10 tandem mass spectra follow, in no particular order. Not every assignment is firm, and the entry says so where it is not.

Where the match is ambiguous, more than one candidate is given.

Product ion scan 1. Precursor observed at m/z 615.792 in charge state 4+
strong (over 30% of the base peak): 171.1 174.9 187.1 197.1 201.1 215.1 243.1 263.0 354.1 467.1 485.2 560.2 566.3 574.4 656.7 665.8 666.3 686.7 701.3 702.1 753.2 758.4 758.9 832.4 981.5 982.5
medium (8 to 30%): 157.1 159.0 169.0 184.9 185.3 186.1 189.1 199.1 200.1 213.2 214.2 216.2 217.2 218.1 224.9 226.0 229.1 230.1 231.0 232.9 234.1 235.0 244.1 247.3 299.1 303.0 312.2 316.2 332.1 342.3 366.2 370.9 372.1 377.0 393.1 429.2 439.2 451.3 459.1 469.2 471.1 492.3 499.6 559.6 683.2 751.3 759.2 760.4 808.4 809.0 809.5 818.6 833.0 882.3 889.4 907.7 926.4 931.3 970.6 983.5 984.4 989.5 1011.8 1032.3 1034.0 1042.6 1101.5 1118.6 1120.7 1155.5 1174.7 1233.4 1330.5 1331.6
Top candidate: ELELVVNFDAPN[Deamidated]HYEDYVHR
Probability: 95%
Explained intensity: 28% | Observed mass: 2459.139 Da
What each peak is:
174.9: y1
312.2: y2
574.4: y4
981.5: y7
1118.6: y8
1233.4: y9
1330.5: y10
665.8: y10^2
701.3: y11^2
758.9: y12^2
832.4: y13^2
889.4: y14^2
243.1: b2
372.1: b3
485.2: b4
683.2: b6
926.4: b8-H2O
215.1: a2
982.5: y7 M+1

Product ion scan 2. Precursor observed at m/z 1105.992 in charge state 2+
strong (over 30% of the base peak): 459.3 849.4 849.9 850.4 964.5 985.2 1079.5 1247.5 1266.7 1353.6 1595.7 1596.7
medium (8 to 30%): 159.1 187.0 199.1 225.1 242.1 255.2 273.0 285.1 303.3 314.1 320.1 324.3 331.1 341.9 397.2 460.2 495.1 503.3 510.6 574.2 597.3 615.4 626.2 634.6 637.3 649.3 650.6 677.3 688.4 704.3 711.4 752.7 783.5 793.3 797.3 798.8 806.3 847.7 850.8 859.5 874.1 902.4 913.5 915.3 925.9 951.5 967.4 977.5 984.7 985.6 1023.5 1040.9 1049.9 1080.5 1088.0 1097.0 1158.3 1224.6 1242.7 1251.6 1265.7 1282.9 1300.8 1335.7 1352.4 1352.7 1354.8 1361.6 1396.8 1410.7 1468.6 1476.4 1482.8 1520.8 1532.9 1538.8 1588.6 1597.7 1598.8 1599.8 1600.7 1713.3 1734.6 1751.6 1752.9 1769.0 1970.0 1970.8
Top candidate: LQGSGGDGGESWDDGAFDGVRK via the M+1 peak
Probability: 99%
Explained intensity: 33% | Observed mass: 2209.969 Da (M+1 peak)
What each peak is:
303.3: y2
459.3: y4
574.2: y5
849.4: y8
964.5: y9
1079.5: y10
1265.7: y11
1352.7: y12
1538.8: y14
1595.7: y15
985.2: y20^2
242.1: b2
615.4: b7
1361.6: b14
1751.6: b18
225.1: b2-NH3
597.3: b7-H2O
1734.6: b18-NH3
159.1: imm. W
460.2: y4 M+1
1080.5: y10 M+1
1596.7: y15 M+1

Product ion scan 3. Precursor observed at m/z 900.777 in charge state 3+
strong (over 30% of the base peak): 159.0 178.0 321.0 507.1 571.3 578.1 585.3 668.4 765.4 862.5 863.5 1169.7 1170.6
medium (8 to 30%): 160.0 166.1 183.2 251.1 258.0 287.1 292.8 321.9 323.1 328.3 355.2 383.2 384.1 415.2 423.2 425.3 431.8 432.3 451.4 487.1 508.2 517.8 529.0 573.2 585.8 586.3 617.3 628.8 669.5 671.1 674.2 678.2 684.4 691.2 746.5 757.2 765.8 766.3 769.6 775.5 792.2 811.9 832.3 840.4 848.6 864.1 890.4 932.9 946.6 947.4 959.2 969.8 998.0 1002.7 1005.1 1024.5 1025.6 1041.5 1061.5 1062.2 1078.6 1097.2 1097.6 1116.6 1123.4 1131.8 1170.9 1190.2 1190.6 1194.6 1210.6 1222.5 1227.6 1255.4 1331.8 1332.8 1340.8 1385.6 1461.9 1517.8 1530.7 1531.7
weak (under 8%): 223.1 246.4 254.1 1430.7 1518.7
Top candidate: C[Carbamidomethyl]C[Carbamidomethyl]WAIDALGAHFGAPPIPPPPPTEK via the M+1 peak
Probability: 90%
Explained intensity: 44% | Observed mass: 2699.309 Da (M+1 peak)
What each peak is:
571.3: y5
668.4: y6
765.4: y7
383.2: y7^2
862.5: y8
431.8: y8^2
1169.7: y11
585.3: y11^2
947.4: y19^2
1005.1: y20^2
1061.5: y21^2
1097.2: y22^2
1190.6: y23^2
321.0: b2
507.1: b3
254.1: b3^2
578.1: b4
691.2: b5
1530.7: b14
765.8: b14^2
159.0: imm. W
508.2: b3 M+1
669.5: y6 M+1
863.5: y8 M+1

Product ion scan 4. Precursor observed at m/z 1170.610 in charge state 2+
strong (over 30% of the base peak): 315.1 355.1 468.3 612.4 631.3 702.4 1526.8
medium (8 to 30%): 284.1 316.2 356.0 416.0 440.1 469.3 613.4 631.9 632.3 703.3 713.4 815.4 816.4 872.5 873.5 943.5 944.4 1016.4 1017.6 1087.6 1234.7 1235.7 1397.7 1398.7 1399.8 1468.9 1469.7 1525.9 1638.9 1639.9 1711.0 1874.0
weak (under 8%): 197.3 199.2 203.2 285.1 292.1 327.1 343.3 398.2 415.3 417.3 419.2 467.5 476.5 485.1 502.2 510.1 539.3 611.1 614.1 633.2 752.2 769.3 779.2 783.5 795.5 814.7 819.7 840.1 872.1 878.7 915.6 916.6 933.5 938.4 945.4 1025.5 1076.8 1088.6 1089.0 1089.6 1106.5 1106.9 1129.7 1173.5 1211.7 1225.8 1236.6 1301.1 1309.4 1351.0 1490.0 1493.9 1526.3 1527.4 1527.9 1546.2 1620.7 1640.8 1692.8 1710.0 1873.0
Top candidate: [Delta:H(2)C(2)]-AGEALYALGAYFATTTTPVTPAK
Probability: 90%
Explained intensity: 60% | Observed mass: 2339.205 Da
What each peak is:
315.1: y3
612.4: y6
713.4: y7
915.6: y9
1016.4: y10
1087.6: y11
1234.7: y12
1397.7: y13
1468.9: y14
1525.9: y15
1638.9: y16
1710.0: y17
1873.0: y18
284.1: b3
355.1: b4
468.3: b5
631.3: b6
702.4: b7
815.4: b8
872.5: b9
943.5: b10
1106.5: b11
1526.8: b15
398.2: y4-H2O
1692.8: y17-NH3
1711.0: b17-H2O
356.0: b4 M+1
469.3: b5 M+1
1235.7: y12 M+1
1469.7: y14 M+1

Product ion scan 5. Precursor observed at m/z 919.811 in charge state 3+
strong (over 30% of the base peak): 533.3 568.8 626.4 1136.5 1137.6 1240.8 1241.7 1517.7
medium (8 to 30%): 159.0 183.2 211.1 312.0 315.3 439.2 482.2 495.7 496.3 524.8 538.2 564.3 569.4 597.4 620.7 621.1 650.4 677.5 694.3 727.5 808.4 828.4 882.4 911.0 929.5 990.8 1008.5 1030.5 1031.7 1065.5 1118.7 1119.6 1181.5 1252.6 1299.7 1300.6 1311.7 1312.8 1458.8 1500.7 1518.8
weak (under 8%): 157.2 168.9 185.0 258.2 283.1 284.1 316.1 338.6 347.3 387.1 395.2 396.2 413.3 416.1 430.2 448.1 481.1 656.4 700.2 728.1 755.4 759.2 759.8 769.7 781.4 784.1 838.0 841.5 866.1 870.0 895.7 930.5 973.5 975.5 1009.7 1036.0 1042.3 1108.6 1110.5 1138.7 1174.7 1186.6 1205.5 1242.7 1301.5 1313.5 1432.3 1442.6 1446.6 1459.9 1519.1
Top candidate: HGSAGGNLNSLGAYFAPLTTTTPLTPAK
Probability: 99%
Explained intensity: 59% | Observed mass: 2756.411 Da
What each peak is:
315.3: y3
416.1: y4
626.4: y6
727.5: y7
828.4: y8
929.5: y9
1030.5: y10
1240.8: y12
621.1: y12^2
1311.7: y13
656.4: y13^2
1458.8: y14
975.5: y19^2
1174.7: y23^2
694.3: b8
808.4: b9
1008.5: b11
1065.5: b12
533.3: b12^2
1136.5: b13
568.8: b13^2
1299.7: b14
650.4: b14^2
1446.6: b15
1517.7: b16
838.0: y16-H2O^2
564.3: b7-NH3
1119.6: b13-NH3
1500.7: b16-NH3
439.2: a6 or b10-H2O^2
930.5: y9 M+1
1031.7: y10 M+1
1137.6: b13 M+1
1241.7: y12 M+1
1300.6: b14 M+1
1312.8: y13 M+1
1459.9: y14 M+1
1518.8: b16 M+1

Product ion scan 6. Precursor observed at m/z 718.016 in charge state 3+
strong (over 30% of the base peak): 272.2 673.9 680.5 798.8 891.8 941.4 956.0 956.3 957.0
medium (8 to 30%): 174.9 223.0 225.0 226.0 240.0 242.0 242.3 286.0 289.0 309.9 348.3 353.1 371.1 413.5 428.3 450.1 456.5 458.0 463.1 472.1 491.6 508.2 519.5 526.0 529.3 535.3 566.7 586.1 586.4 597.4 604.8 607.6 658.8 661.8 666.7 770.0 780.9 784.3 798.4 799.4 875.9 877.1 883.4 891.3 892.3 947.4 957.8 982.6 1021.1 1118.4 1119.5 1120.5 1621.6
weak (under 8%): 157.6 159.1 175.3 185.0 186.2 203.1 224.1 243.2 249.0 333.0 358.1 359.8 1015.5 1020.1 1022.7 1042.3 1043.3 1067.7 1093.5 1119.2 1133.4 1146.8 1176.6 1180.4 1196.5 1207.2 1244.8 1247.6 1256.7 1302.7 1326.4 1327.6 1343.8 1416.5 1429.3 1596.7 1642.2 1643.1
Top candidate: IKEWYEK[Carbamidomethyl]HGNSHQGEPR
Probability: 45%
Competing matches: IKEWYE[Carbamidomethyl]KHGNSHQGEPR (prob. 20%); IKEWYEKHGNSH[Carbamidomethyl]QGEPR (prob. 5%)
Observed mass: 2151.026 Da
What each peak is (top candidate):
174.9: y1
272.2: y2
458.0: y4
463.1: y8^2
491.6: y9^2
1118.4: y10
798.8: y13^2
891.8: y14^2
956.0: y15^2
1020.1: y16^2
680.5: y16^3
242.3: b2
371.1: b3
784.3: b12^2
941.4: b15^2
529.3: a4
586.1: y5 or b8^2
159.1: imm. W

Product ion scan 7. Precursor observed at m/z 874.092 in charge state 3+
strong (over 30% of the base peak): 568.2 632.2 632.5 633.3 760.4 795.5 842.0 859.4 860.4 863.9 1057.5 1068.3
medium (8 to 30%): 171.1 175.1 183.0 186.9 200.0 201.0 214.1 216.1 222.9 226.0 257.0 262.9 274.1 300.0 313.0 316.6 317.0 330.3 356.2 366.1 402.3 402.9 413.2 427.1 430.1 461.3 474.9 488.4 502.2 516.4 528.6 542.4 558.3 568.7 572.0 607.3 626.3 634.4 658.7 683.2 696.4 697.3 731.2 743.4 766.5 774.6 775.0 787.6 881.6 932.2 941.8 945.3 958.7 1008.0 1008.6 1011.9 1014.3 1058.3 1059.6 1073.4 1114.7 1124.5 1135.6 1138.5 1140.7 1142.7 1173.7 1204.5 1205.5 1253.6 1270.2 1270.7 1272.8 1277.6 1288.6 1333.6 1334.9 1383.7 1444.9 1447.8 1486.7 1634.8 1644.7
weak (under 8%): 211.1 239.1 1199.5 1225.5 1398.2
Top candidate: AQEM[Oxidation]FAHLLFGADTNVVQPM[Oxidation]NVR
Probability: 60%
Competing matches: AQEMFAH[Oxidation]LLFGADTNVVQPM[Oxidation]NVR (prob. 5%); AQEM[Oxidation]FAHLLFGADTNVVQP[Oxidation]MNVR (prob. 5%)
Observed mass: 2619.254 Da
What each peak is (top candidate):
175.1: y1
274.1: y2
632.2: y5
760.4: y6
859.4: y7
1173.7: y10
1288.6: y11
1073.4: y19^2
200.0: b2
1057.5: b9
1204.5: b10
1447.8: b13
775.0: b14^2
881.6: b16^2
743.4: y6-NH3
183.0: b2-NH3
860.4: y7 M+1

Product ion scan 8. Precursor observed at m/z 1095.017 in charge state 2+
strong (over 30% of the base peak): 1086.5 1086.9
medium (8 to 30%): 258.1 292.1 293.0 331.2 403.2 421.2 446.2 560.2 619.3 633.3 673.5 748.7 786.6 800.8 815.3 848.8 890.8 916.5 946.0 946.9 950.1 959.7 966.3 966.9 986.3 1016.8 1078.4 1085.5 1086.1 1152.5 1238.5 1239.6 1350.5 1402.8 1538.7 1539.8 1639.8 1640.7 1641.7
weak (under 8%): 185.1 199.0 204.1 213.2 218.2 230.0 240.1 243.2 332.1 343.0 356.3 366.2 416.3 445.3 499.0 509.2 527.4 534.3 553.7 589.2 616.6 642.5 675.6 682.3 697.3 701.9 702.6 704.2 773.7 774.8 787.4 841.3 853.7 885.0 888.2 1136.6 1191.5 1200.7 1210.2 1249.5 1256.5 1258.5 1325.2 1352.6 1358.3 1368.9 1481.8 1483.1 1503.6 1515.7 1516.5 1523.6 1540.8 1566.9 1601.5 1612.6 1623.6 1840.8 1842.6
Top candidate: QEYKTGNEC[Carbamidomethyl]YELLNDLAK via the M+1 peak
Probability: 99%
Explained intensity: 41% | Observed mass: 2188.019 Da (M+1 peak)
What each peak is:
218.2: y2
331.2: y3
446.2: y4
560.2: y5
673.5: y6
786.6: y7
1078.4: y9
1238.5: y10
1481.8: y12
1538.7: y13
1639.8: y14
258.1: b2
421.2: b3
1515.7: b12
1350.5: y11-NH3
240.1: b2-H2O
403.2: b3-H2O
633.3: b5-NH3
1256.5: b10-NH3
1840.8: b15-NH3
230.0: a2
1085.5: p-H2O^2
1086.5: p-NH3^2
1239.6: y10 M+1
1516.5: b12 M+1
1539.8: y13 M+1
1640.7: y14 M+1

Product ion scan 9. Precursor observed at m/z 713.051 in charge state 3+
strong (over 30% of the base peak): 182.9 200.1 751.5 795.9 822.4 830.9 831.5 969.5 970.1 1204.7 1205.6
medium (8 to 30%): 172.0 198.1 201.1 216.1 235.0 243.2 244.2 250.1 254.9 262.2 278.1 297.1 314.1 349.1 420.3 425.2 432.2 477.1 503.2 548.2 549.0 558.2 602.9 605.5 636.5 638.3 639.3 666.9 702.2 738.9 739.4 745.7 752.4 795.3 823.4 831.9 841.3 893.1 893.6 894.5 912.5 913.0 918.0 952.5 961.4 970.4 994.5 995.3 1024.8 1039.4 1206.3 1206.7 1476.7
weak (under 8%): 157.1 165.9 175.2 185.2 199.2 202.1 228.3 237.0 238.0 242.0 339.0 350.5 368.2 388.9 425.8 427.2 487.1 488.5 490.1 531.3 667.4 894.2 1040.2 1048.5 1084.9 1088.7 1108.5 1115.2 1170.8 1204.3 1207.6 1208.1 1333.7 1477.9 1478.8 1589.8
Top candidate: AQNYAIGSKPLTAALNVYSR
Probability: 99%
Explained intensity: 44% | Observed mass: 2136.131 Da
What each peak is:
175.2: y1
262.2: y2
425.2: y3
638.3: y5
751.5: y6
822.4: y7
893.6: y8
994.5: y9
1204.7: y11
602.9: y11^2
666.9: y12^2
1476.7: y14
738.9: y14^2
1589.8: y15
795.9: y15^2
830.9: y16^2
913.0: y17^2
969.5: y18^2
200.1: b2
314.1: b3
477.1: b4
548.2: b5
157.1: y1-H2O
297.1: b3-NH3
531.3: b5-NH3
172.0: a2
639.3: y5 M+1
752.4: y6 M+1
823.4: y7 M+1
995.3: y9 M+1
1477.9: y14 M+1

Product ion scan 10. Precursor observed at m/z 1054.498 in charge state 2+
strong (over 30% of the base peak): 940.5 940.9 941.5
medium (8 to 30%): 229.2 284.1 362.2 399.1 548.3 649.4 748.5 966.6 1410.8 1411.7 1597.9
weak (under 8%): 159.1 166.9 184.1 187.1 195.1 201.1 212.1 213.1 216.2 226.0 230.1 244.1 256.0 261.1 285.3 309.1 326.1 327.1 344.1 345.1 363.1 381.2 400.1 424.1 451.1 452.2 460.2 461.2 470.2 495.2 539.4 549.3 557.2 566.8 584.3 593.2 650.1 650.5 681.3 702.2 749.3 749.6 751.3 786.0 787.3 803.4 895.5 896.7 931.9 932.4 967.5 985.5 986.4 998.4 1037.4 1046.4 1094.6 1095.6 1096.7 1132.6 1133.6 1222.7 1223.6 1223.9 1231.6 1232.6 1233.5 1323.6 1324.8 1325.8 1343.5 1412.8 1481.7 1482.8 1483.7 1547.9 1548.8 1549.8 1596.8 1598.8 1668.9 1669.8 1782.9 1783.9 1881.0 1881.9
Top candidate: NNPN[Deamidated]ADASTQQAFVTSVTNK
Probability: 80%
Competing matches: NNPNADASTQQ[Deamidated]AFVTSVTNK (prob. 10%); NNPNADASTQ[Deamidated]QAFVTSVTNK (prob. 5%)
Observed mass: 2106.981 Da
What each peak is (top candidate):
261.1: y2
362.2: y3
461.2: y4
548.3: y5
649.4: y6
748.5: y7
895.5: y8
966.6: y9
1094.6: y10
1222.7: y11
1323.6: y12
1410.8: y13
1596.8: y15
1782.9: y17
940.9: y18^2
229.2: b2
326.1: b3
345.1: y3-NH3
212.1: b2-NH3
309.1: b3-NH3
424.1: b4-NH3
495.2: b5-NH3
681.3: b7-NH3
1343.5: b13-NH3
201.1: a2
363.1: y3 M+1
549.3: y5 M+1
967.5: y9 M+1
1223.6: y11 M+1
1324.8: y12 M+1
1411.7: y13 M+1
1783.9: y17 M+1

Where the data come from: The sample was taken from Arabidopsis thaliana. enzyme=trypsin. Spectra were acquired on Orbitrap Fusion. Expect fragment mass errors of up to 0.5 m/z.